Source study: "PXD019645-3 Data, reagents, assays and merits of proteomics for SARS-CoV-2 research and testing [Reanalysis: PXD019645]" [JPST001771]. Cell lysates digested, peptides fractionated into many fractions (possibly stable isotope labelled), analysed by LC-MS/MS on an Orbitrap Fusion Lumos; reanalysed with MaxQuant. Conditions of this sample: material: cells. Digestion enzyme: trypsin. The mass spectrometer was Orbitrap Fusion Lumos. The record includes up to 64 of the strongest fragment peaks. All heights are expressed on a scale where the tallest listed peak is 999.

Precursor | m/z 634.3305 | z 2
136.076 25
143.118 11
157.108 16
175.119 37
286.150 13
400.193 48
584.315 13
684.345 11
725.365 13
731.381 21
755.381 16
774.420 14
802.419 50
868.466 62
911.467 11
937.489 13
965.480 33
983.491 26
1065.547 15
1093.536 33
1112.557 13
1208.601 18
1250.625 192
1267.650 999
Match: RGADLGNSPPQR - about even; else RGALDGNSPPQR - less likely
Peak labels, assuming the first: 1267.650 precursor, 868.466 y(8), 400.193 b(4), 175.119 y(1), 965.480 b(10), 1093.536 b(11), 983.491 y(9), 755.381 y(7), 157.108 y(1)-H2O, 1065.547 a(11), 584.315 y(5), 286.150 y(2)-NH3, 937.489 a(10), 684.345 b(7)